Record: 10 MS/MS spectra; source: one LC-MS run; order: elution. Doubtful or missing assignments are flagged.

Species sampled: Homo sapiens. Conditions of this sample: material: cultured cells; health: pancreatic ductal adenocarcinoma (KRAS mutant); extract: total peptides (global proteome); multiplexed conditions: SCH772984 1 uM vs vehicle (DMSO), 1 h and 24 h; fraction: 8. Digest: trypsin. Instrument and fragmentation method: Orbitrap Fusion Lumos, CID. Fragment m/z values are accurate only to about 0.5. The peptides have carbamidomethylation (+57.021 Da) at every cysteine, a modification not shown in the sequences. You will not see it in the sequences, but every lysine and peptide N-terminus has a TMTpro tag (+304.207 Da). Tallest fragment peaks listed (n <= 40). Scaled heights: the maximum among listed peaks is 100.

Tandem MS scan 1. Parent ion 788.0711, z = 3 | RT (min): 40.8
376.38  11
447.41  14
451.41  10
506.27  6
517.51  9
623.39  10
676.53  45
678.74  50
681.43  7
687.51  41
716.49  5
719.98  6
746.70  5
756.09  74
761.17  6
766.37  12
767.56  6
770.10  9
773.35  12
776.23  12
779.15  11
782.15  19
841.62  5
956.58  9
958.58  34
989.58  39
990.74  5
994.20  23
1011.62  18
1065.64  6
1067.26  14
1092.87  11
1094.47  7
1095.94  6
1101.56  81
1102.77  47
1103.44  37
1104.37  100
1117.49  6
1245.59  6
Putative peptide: AAPTAASDQPDSAATTEK with a sodium ion in place of a proton (+21.982 Da) (unlocalised) - 0.90
From protein: Partner of Y14 and mago (PYM1, Q9BRP8)
Fragment matches:
b1: 376.38
b2: 447.41
y1: 451.41
y7++: 506.27
y9++: 623.39
b11++: 676.53
y3: 681.43
y10++: 687.51
b5: 716.49
b12++: 719.98
b15++: 841.62
b17++: 956.58
y16++: 958.58
b8: 989.58
b8 iso1: 990.74
y17++: 994.20
y7: 1011.62
y9: 1245.59

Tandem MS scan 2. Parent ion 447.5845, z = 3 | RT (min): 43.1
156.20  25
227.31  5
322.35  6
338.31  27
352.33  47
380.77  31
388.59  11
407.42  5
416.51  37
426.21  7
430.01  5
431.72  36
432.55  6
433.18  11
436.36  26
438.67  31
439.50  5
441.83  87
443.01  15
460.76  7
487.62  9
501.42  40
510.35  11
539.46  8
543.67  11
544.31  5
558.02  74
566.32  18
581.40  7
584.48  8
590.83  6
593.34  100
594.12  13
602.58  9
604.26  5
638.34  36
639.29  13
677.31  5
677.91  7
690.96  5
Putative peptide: GFGHGAGLLAH - 0.99
Formula: C55[13C]7H94N16[15N]2O15
Monoisotopic mass: 1339.7322 Da
From protein: Zinc finger protein 787 (ZNF787, Q6DD87)
Residues the ladder does not order: G1-G3, G7-L8
Fragment matches:
y1: 156.20
b4++: 352.33
b5++: 380.77
y8++: 388.59
b6++: 416.51
precursor-H2O+++: 441.83
b8++: 501.42
y5: 510.35
b9++: 558.02
b3: 566.32
y6: 581.40
b10-H2O++: 584.48
b10++: 593.34
y7: 638.34
y7 iso1: 639.29

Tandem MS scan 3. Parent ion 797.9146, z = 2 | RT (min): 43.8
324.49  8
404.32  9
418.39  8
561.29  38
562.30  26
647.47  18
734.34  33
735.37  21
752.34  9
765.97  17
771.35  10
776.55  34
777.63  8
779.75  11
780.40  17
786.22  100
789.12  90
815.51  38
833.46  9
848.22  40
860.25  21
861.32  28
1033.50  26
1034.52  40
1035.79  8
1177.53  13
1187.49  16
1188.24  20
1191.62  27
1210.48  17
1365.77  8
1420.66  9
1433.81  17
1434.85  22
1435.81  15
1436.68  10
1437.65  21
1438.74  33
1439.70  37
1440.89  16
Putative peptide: not identified

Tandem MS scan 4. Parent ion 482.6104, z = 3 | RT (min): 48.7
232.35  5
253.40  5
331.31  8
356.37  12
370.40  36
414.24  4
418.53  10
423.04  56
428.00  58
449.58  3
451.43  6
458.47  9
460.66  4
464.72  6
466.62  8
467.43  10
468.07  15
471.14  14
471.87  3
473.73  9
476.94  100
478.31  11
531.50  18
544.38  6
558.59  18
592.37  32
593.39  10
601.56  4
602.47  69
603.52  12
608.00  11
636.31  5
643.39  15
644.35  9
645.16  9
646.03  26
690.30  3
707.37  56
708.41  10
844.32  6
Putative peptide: ILAHN(deam)NFVGR - 0.95
Formula: C59[13C]7H105N17[15N]2O17
Monoisotopic mass: 1444.8111 Da
Residues the ladder does not order: I1-L2
Fragment matches:
y2: 232.35
y3: 331.31
b4++: 370.40
y7++: 423.04
b5++: 428.00
y8++: 458.47
precursor-H2O+++: 476.94
y4: 478.31
b2: 531.50
b7++: 558.59
y5: 592.37
y5 iso1: 593.39
b3: 602.47
b3 iso1: 603.52
b8++: 608.00
b9++: 636.31
y6-NH3: 690.30
y6: 707.37
y6 iso1: 708.41
y7: 844.32

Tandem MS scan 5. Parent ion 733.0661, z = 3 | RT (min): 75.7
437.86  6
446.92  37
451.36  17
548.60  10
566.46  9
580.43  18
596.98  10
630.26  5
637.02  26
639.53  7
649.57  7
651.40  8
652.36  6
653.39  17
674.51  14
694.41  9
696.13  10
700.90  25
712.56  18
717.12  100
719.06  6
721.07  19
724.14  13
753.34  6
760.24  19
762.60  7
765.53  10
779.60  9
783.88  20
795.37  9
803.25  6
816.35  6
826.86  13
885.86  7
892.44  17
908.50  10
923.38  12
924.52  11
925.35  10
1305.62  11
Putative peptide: M(ox)VMIQDGPLPTGADK - 0.55; else MVM(ox)IQDGPLPTGADK - 0.45
The fragments leave the site open.
From protein: Far upstream element-binding protein 3 (FUBP3, Q96I24)
Fragment matches for the first candidate:
y6++: 446.92
y1: 451.36
b7++: 548.60
y9++: 580.43
b8++: 596.98
b9++: 653.39
y4: 694.41
y5 or b4: 795.37
b13++: 816.35
y6: 892.44
b5: 923.38
b9: 1305.62

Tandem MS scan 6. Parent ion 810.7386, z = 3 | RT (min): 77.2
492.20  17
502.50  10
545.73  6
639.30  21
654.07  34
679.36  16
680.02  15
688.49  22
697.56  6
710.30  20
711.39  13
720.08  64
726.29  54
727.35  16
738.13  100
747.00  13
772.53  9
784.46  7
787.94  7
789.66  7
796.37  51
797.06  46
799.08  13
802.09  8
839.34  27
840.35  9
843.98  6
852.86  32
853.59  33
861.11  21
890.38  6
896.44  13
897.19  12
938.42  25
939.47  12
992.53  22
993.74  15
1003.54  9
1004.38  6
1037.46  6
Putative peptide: ELQSQISDTSVVLSM(ox)DN(deam)SR - 0.80
Fragment matches:
y4: 492.20
y5: 639.30
b9++: 654.07
b10-H2O++: 688.49
b10++: 697.56
y6: 726.29
y6 iso1: 727.35
b11-H2O++: 738.13
b11++: 747.00
b12++: 796.37
y7: 839.34
y7 iso1: 840.35
b13-H2O++: 843.98
b13++: 852.86
b5: 890.38
b14++: 896.44
y8: 938.42
y8 iso1: 939.47
b6: 1003.54
b6 iso1: 1004.38
y9: 1037.46

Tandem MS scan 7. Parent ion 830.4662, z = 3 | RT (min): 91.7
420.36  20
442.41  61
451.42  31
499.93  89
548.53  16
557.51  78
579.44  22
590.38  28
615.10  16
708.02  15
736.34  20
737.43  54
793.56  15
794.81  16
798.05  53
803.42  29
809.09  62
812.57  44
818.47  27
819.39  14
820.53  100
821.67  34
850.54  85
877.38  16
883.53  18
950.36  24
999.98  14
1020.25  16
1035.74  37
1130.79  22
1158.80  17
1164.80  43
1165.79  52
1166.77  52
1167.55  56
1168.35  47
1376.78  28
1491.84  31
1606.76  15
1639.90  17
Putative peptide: DAVFIPAGWDN(deam)DKK - 0.99
Formula: C96[13C]21H180N20[15N]6O32
Monoisotopic mass: 2488.3784 Da
From protein: Cytoplasmic dynein 1 light intermediate chain 1 (DYNC1LI1, Q9Y6G9)
Residues the ladder does not order: P6-A7
Fragment matches:
b1: 420.36
y2++: 442.41
y1: 451.42
y3++: 499.93
y4++: 557.51
b3: 590.38
y5++: 615.10
y6++: 708.02
y7++: 736.34
b4: 737.43
y9++: 820.53
b5: 850.54
y10++: 877.38
y2: 883.53
y11++: 950.36
y12++: 999.98
b13++: 1020.25
y13++: 1035.74
b10: 1376.78
b11: 1491.84
b12: 1606.76
y9: 1639.90

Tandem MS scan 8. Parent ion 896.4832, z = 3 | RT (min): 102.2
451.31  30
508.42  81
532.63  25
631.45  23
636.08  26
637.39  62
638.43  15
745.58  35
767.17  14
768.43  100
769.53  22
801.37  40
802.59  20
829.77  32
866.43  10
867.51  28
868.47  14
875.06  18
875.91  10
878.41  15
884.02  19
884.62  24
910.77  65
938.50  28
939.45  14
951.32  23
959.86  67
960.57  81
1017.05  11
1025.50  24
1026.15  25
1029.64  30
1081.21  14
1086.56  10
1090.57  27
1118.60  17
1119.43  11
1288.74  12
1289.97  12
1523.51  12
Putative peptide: GAVVGIDLGTTNSCVAVMEGK as its M+1 isotope - 0.80; else GAVVGIDLGTTN(deam)SCVAVMEGK - 0.05
A deamidated peptide is hard to tell from a heavier isotope of the unmodified one.
From protein: Stress-70 protein, mitochondrial (HSPA9, P38646)
Fragment matches for the first candidate:
y1: 451.31
y2: 508.42
b4: 631.45
b11-H2O++: 636.08
y3: 637.39
y3 iso1: 638.43
b13++: 745.58
y4: 768.43
y4 iso1: 769.53
y12++: 801.37
y13++: 829.77
b15-H2O++ or b15-NH3++: 866.43
y5: 867.51
y5 iso1: 868.47
b15++: 875.06
b16++: 910.77
y6: 938.50
y6 iso1: 939.45
b17-H2O++: 951.32
b17++: 959.86
b18++: 1025.50
b8: 1029.64
b19-H2O++: 1081.21
b9: 1086.56
b20++ or y19-H2O++: 1118.60
b11: 1288.74

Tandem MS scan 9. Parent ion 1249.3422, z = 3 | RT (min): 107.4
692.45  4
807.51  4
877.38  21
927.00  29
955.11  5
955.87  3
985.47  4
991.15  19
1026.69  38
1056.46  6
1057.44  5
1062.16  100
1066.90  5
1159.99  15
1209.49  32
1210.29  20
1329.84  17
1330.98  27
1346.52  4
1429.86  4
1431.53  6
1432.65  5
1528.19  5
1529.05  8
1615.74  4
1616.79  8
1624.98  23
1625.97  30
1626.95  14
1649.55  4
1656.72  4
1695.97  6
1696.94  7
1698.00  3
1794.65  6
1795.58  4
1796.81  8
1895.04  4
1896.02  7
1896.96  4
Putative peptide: MGYAEEAPYDAIHVGAAAPVVPQALIDQLK - 0.99
Formula: C158[13C]14H271N37[15N]4O49S
Monoisotopic mass: 3745.0046 Da
From protein: Protein-L-isoaspartate(D-aspartate) O-methyltransferase (PCMT1, P22061)
Residues the ladder does not order: M1-E6, P8-D10, A11-I12, P19-V20, P22-I26, Q28-K30
Fragment matches:
y3: 692.45
y4: 807.51
b13++: 877.38
b15++: 955.11
b6: 985.47
b7: 1056.46
b20++: 1159.99
b21++: 1209.49
y9: 1329.84
b10: 1431.53
b10 iso1: 1432.65
b12: 1615.74
y12: 1624.98
y13: 1695.97
y13 iso1: 1696.94
y16: 1895.04

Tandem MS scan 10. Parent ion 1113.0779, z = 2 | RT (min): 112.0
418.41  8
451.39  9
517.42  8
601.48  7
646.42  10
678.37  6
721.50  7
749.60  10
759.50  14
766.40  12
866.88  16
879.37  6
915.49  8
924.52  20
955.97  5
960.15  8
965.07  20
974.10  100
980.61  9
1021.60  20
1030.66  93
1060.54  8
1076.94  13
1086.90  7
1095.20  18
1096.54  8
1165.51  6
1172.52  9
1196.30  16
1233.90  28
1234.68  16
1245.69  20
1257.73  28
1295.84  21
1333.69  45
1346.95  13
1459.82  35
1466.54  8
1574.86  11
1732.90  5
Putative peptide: IVEIGDENATLDGTDVLF - 0.99
Formula: C92[13C]7H158N20[15N]2O35
Monoisotopic mass: 2224.1435 Da
From protein: Putative hydrolase DDAH2 (DDAH2, O95865)
Residues the ladder does not order: G5-E7, N8-A9, G13-T14, D15-F18
Fragment matches:
b1: 418.41
b2: 517.42
b3: 646.42
b4: 759.50
y7: 766.40
y8: 879.37
y9: 980.61
b7: 1060.54
y11: 1165.51
b9: 1245.69
b11: 1459.82
y14: 1466.54
b12: 1574.86
b14: 1732.90